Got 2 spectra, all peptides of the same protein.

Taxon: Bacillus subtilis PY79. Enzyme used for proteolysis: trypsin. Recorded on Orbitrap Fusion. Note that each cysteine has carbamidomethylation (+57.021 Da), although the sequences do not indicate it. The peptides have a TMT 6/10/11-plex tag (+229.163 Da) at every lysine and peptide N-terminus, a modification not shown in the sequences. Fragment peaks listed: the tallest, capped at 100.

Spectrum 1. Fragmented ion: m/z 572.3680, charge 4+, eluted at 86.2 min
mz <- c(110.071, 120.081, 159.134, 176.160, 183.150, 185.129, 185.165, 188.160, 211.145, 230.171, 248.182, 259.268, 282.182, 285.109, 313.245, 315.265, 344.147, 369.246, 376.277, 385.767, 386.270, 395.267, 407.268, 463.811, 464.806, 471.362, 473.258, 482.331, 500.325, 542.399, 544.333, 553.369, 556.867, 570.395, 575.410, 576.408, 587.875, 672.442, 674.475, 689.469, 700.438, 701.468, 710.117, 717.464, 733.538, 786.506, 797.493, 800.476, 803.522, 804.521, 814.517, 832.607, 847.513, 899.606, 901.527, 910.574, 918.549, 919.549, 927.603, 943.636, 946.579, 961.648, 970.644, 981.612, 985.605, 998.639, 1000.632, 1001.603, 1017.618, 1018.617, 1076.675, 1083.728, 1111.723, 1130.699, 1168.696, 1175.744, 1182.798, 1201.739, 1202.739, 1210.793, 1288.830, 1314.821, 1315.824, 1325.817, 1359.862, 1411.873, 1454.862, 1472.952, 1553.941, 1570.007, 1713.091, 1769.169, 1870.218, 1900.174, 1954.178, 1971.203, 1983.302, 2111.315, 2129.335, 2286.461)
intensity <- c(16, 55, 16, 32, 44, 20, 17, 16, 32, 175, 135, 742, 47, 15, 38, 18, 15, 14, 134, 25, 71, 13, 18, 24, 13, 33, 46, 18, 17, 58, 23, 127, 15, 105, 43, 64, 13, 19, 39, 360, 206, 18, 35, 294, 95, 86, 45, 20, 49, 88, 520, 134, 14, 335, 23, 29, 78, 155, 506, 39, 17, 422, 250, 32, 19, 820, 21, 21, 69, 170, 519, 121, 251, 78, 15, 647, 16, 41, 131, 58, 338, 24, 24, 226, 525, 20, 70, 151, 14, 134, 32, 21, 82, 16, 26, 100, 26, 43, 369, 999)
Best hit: RLAFPLAIVDEVKK
Estimated confidence: 99%
Peak identities: 376.277 y1, 733.538 y2, 832.607 y3, 961.648 y4, 1076.675 y5, 1175.744 y6, 1288.830 y7, 1359.862 y8, 1472.952 y9, 1570.007 y10, 386.270 b1, 570.395 b3, 717.464 b4, 814.517 b5, 927.603 b6, 998.639 b7, 1111.723 b8, 1210.793 b9, 1325.817 b10, 1454.862 b11, 1553.941 b12, 943.636 y4-H2O, 482.331 b2-NH3, 553.369 b3-NH3, 700.438 b4-NH3, 797.493 b5-NH3, 910.574 b6-NH3, 981.612 b7-NH3, 471.362 a2, 542.399 a3, 689.469 a4, 899.606 a6, 970.644 a7, 1083.728 a8, 1182.798 a9, 2286.461 prec, 183.150 int(PL-CO), 185.129 int(LA), 211.145 int(PL), 282.182 int(PLA), 344.147 int(VDE), 395.267 int(PLAI), 120.081 imm(F), 230.171 whole tag

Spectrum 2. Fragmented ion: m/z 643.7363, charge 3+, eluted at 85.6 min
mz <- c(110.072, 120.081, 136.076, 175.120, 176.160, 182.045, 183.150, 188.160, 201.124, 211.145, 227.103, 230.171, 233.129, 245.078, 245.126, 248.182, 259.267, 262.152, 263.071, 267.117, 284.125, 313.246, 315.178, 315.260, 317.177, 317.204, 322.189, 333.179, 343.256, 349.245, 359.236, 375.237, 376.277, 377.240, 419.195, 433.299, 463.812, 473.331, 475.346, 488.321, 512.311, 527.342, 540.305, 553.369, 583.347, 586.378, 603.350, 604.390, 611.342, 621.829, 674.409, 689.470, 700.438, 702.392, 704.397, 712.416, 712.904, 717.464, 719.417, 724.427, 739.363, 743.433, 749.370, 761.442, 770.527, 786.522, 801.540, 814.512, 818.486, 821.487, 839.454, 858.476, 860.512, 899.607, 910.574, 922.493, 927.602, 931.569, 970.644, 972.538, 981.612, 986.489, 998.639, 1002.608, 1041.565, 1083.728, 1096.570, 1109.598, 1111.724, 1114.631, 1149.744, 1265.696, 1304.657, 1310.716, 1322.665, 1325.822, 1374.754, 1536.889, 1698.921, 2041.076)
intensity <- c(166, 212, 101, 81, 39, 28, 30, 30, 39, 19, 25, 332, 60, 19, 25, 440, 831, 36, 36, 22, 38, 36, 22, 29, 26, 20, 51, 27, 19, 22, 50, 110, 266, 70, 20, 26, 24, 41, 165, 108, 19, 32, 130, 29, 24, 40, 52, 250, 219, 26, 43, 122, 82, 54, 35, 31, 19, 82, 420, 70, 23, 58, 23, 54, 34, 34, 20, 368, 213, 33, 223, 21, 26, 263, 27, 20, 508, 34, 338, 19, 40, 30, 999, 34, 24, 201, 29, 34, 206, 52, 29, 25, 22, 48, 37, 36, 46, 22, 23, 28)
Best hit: RLAFPLAIVDEVK
Estimated confidence: 99%
Peak identities: 376.277 y1, 475.346 y2, 604.390 y3, 719.417 y4, 818.486 y5, 931.569 y6, 1002.608 y7, 717.464 b4, 359.236 b4^2, 814.512 b5, 927.602 b6, 998.639 b7, 1111.724 b8, 1325.822 b10, 586.378 y3-H2O, 702.392 y4-NH3, 553.369 b3-NH3, 700.438 b4-NH3, 910.574 b6-NH3, 981.612 b7-NH3, 689.470 a4, 786.522 a5, 899.607 a6, 970.644 a7, 1083.728 a8, 183.150 int(PL-CO), 211.145 int(PL), 245.078 int(DE), 120.081 imm(F), 230.171 whole tag

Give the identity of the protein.
Probable NADH-dependent flavin oxidoreductase YqiG (yqiG, P54524).

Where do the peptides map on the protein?
RLAFPLAIVDEVK (198-210), RLAFPLAIVDEVKK (198-211).

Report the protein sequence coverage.
4% coverage, from 14 of 372 residues.